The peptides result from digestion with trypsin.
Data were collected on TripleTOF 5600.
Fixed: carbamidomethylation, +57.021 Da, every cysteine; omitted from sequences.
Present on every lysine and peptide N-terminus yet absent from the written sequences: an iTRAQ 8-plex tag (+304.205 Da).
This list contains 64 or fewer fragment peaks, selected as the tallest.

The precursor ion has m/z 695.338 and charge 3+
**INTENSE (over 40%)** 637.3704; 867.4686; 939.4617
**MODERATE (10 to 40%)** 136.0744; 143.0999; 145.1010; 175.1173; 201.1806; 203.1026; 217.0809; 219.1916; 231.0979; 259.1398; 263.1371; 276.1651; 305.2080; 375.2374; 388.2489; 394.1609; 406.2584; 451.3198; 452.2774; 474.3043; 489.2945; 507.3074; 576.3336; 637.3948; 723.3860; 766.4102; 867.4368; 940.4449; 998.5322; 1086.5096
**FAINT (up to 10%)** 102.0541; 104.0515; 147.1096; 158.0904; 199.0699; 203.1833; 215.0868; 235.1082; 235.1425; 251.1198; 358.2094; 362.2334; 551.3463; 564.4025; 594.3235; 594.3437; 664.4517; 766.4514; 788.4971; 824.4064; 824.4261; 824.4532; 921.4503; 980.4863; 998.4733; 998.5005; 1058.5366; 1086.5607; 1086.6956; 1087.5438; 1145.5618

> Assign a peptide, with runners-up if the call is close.
  TTSETDFMTEYVVTR, probability 0.99

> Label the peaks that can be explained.
102.0541 imm. E, 104.0515 imm. M, 136.0744 imm. Y, 158.0904 y1-NH3, 175.1173 y1, 199.0699 internal SE-H2O, 203.1026 internal ET-CO, 217.0809 internal SE, 231.0979 internal ET, 235.1425 internal YV-CO, 259.1398 y2-NH3, 263.1371 internal YV, 276.1651 y2, 358.2094 y3-NH3, 375.2374 y3, 394.1609 internal TEY, 406.2584 b1, 474.3043 y4, 489.2945 b2-H2O, 507.3074 b2, 576.3336 b3-H2O, 594.3437 b3, 637.3704 y5, 723.3860 b4, 766.4102 y6, 824.4261 b5, 867.4686 y7, 921.4503 b6-H2O, 939.4617 b6, 980.4863 y8-H2O, 998.5005 y8, 1058.5366 a7, 1086.5096 b7, 1145.5618 y9

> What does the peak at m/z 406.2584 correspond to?
m/z 406.2584 is labelled b1, which refers to the first residue (T), charge 1+.

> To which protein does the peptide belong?
mitogen-activated protein kinase (Ahy_B02g057374, A0A445ABY8), residues 543 to 557; number of other genes with the same peptide: 5.